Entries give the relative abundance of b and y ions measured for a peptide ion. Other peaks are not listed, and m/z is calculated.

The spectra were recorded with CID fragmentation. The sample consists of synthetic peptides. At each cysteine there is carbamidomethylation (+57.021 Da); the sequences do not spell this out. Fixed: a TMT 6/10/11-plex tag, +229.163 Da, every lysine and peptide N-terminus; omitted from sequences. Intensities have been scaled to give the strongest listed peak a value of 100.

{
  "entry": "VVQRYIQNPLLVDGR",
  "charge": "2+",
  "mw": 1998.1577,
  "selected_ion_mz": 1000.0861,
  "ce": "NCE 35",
  "mz": [1825.053,1768.032,1670.934,1653.005,1553.937,1440.852,1327.768,1287.706,1230.716,1124.642,1116.673,1011.558,988.614,913.030,884.520,883.500,875.530,835.970,827.006,786.436,777.472,769.457,722.407,720.930,712.467,672.404,664.388,615.861,559.320,556.366,428.307,347.167,329.239],
  "abundance": [5,100,1,3,5,3,1,8,10,3,5,2,2,6,20,2,4,4,13,1,17,10,1,14,3,2,6,5,4,3,2,1,3],
  "ion": ["b14","b13","y14","b12","b11","b10","b9","y11","b8","y10","b7","y9","b6","b14^2","b13^2","y8","b5","y14^2","b12^2","y13^2","b11^2","y7","y12^2","b10^2","b4","y6","b9^2","b8^2","y5","b3","b2","y3","b1"]
}

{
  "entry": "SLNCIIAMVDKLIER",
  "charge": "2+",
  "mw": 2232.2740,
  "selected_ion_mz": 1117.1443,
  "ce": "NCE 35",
  "mz": [1817.043,1804.002,1703.959,1689.959,1529.929,1416.845,1346.701,1303.760,1232.723,1231.674,1132.606,1101.683,1030.088,1002.615,1001.565,965.567,959.047,930.528,909.025,902.505,887.588,852.483,845.483,817.444,765.468,704.360,652.384,616.865,551.345,544.329,530.330,430.286,417.246,317.202],
  "abundance": [1,5,2,4,5,19,54,26,19,9,13,11,18,26,26,8,9,30,8,10,100,10,4,25,2,17,1,1,3,10,2,4,2,1],
  "ion": ["b12","y13","b11","y12","y11","y10","b10","y9","y8","b9","b8","y7","b14^2","y6","b7","b13^2","y14^2","b6","b12^2","y13^2","y5","b11^2","y12^2","b5","y11^2","b4","y9^2","y8^2","y7^2","b3","y4","b2","y3","b1"]
}

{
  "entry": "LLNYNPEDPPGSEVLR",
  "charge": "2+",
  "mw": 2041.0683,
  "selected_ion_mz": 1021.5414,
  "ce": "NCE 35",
  "mz": [1309.638,1195.595,1188.610,1073.583,854.473,847.488,733.445,660.367,570.381,456.338],
  "abundance": [1,3,84,2,100,9,3,3,3,1],
  "ion": ["y12","y11","b8","b7","y8","b5","b4","y6","b3","b2"]
}

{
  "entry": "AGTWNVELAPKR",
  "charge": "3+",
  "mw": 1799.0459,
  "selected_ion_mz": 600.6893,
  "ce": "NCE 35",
  "mz": [1171.631,1155.705,1100.594,1041.662,987.510,942.593,858.467,813.551,759.399,750.430,721.919,700.467,671.396,645.356,629.430,578.356,521.335,471.800,459.276,407.279,358.229,350.737,315.218,301.207,175.119],
  "abundance": [9,2,5,4,52,11,13,25,46,51,9,14,13,9,23,11,7,7,16,100,6,10,9,10,2],
  "ion": ["b9","y8","b8","y7","b7","y6","b6","y5","b5","y11^2","y10^2","y4","y9^2","b4","y3","y8^2","y7^2","y6^2","b3","y5^2","b2","y4^2","y3^2","b1","y1"]
}

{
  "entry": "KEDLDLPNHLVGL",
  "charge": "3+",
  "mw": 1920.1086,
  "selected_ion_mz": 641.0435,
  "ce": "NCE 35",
  "mz": [1090.625,862.515,817.469,760.927,692.398,603.330,587.428,545.816,530.308,416.252],
  "abundance": [6,9,15,71,100,3,18,32,50,32],
  "ion": ["y10","y8","b10^2","b9^2","b8^2","y11^2","b1","y10^2","b5^2","b3^2"]
}

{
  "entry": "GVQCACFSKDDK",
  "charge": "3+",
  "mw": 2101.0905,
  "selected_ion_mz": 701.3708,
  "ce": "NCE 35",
  "mz": [1716.845,1588.786,1357.719,1197.688,1139.518,1052.485,1050.620,908.460,905.417,863.918,858.926,806.405,794.897,748.891,745.386,714.881,679.363,674.349,606.330,599.348,525.813,514.319,491.303,482.297,386.260,376.276,287.192],
  "abundance": [1,1,1,2,2,3,3,8,4,100,14,58,11,5,6,6,67,10,9,8,7,9,20,4,6,39,4],
  "ion": ["y10","y9","y7","y6","b8","b7","y5","y11^2","b6","b11^2","y10^2","b10^2","y9^2","b9^2","b5","y8^2","y7^2","b4","y3","y6^2","y5^2","b3","y2","y4^2","b2","y1","b1"]
}

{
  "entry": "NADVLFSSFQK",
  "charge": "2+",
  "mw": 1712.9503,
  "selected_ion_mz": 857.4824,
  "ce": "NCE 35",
  "mz": [1370.752,1338.689,1299.715,1210.631,1184.688,1085.619,1063.562,976.530,972.535,889.498,825.467,742.430,738.435,651.403,629.346,530.277,504.334,486.771,415.250,376.276,344.213],
  "abundance": [9,9,15,3,65,42,4,11,48,25,47,43,20,14,36,100,11,2,11,14,14],
  "ion": ["y10","b10","y9","b9","y8","y7","b8","b7","y6","b6","y5","b5","y4","y3","b4","b3","y2","y6^2","b2","y1","b1"]
}

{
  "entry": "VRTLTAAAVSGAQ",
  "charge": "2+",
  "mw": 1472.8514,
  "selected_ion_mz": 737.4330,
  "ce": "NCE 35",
  "mz": [1327.790,1256.752,1199.731,1145.627,1112.699,1013.630,942.593,888.479,871.556,800.519,775.394,699.471,674.347,664.398,628.880,603.310,600.369,586.387,573.317,556.853,532.273,507.319,485.340,471.800,461.235,436.282,362.167,329.239,275.135,218.114],
  "abundance": [19,8,17,4,46,34,18,1,7,4,1,16,6,100,93,5,52,9,6,64,4,54,4,18,7,2,11,4,2,2],
  "ion": ["b12","b11","b10","y12","b9","b8","b7","y10","b6","b5","y9","b4","y8","b12^2","b11^2","y7","b10^2","b3","y12^2","b9^2","y6","b8^2","b2","b7^2","y5","b6^2","y4","b1","y3","y2"]
}

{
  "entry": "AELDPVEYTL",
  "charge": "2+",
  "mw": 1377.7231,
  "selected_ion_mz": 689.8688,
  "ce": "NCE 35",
  "mz": [1146.588,983.525,854.482,836.404,721.377,658.361,624.324,543.334,525.255,396.213,301.207,233.150],
  "abundance": [24,34,14,1,5,12,100,2,6,7,1,8],
  "ion": ["b8","b7","b6","y7","y6","b4","y5","b3","y4","y3","b1","y2"]
}

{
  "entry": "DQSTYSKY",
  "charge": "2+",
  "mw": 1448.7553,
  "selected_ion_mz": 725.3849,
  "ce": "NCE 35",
  "mz": [1105.573,977.514,911.431,890.482,824.399,789.434,661.335,634.848,626.371,560.288,553.290,539.339,473.256,445.745,345.197],
  "abundance": [33,30,14,23,16,24,16,100,38,14,2,17,19,9,40],
  "ion": ["y7","y6","b6","y5","b5","y4","b4","b7^2","y3","b3","y7^2","y2","b2","y5^2","b1"]
}

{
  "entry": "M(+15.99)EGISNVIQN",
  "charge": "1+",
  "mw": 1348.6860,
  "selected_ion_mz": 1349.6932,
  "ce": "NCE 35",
  "mz": [1217.640,1089.581,976.497,973.495,877.429,844.452,763.386,676.354,563.270,506.248],
  "abundance": [100,85,73,3,24,2,9,15,3,7],
  "ion": ["b9","b8","b7","y9","b6","y8","b5","b4","b3","b2"]
}

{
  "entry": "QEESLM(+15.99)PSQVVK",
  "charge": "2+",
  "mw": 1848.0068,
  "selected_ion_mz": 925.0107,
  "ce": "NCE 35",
  "mz": [1491.793,1473.746,1374.677,1362.750,1275.609,1233.707,1147.550,1146.675,1060.518,1033.591,963.465,886.556,816.430,789.503,746.400,703.346,702.471,617.357,616.314,574.413,487.271,475.344,376.276,358.229],
  "abundance": [5,27,10,7,7,19,4,5,2,18,59,100,41,5,3,16,4,8,26,17,13,20,34,7],
  "ion": ["y11","b11","b10","y10","b9","y9","b8","y8","b7","y7","b6","y6","b5","y5","y11^2","b4","y4","y9^2","b3","y3","b2","y2","y1","b1"]
}

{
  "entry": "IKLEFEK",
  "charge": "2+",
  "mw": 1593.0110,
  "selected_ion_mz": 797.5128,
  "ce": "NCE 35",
  "mz": [1251.771,1218.750,1089.707,942.639,894.513,813.596,781.429,700.512,652.387,626.389,609.879,545.357,505.318,471.823,376.276,343.254],
  "abundance": [52,78,28,89,66,32,46,78,100,64,16,9,20,12,68,18],
  "ion": ["y6","b6","b5","b4","y5","b3","y4","b2","y3","y6^2","b6^2","b5^2","y2","b4^2","y1","b1"]
}

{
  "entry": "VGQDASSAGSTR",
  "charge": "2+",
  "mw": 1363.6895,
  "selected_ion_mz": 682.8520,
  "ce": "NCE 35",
  "mz": [1190.585,1089.537,1036.465,1002.505,979.444,945.484,874.447,851.385,787.415,736.358,700.383,665.321,629.346,578.289,518.736,514.319,491.257,420.220,386.260,363.199,329.239,276.167],
  "abundance": [11,6,40,9,3,11,5,10,9,84,8,39,100,5,2,8,6,5,9,1,21,1],
  "ion": ["b11","b10","y11","b9","y10","b8","b7","y9","b6","y8","b5","y7","b4","y6","y11^2","b3","y5","y4","b2","y3","b1","y2"]
}